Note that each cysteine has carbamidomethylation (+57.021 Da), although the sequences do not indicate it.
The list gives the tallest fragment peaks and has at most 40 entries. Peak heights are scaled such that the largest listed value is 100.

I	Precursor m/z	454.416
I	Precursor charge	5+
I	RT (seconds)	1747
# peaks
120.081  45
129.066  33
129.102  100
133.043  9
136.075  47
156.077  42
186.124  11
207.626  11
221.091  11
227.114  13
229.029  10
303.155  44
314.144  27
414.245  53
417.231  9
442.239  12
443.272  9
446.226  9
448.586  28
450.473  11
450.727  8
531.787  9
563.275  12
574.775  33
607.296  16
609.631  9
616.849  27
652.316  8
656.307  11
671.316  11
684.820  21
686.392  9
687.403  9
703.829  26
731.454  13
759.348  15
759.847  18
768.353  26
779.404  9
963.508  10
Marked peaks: 156.077 y1 +H; 227.114 y2 +A; 314.144 y3 +S; 442.239 y4 +K; 303.155 y5 2+ +Y; 574.775 y11 2+; 656.307 y12 2+ +Y; 684.820 y13 2+ +G; 129.066 b2 +GA; 652.316 b19 3+; 221.091 internal GY; 120.081 imm F; 136.075 imm Y
Best hit: GAEGQRPGFGYGGRASDYKSAH
Match confidence: 90%
Could also be: none found
Calculated mass: 2267.0468 Da; Explained intensity: 42%; Cleavages seen: 9 of 21; From protein: Myelin basic protein (MBP, P02686); Species: Homo sapiens; Residues whose order the peaks leave open: G1-A2, E3-F9, G12-D17

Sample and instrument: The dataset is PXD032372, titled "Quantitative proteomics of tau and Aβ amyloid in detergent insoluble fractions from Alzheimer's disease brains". Sample origin: Homo sapiens. The protease here was Lys-N. Measured on Orbitrap Eclipse (HCD).